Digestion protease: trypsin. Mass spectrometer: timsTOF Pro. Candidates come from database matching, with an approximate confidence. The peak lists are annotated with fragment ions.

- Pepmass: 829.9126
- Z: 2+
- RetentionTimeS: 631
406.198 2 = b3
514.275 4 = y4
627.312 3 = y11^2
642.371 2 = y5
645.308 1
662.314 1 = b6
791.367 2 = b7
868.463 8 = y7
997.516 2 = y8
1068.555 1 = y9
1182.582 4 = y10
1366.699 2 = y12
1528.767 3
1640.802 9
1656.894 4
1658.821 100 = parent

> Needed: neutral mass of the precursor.
1657.811 Da, from (m/z − 1.00728) × 2.

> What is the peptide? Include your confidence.
EYLANAEPEKPNQR
Reliability: 0.99
Runners-up: n/a

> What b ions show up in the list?
b3, b6 and b7.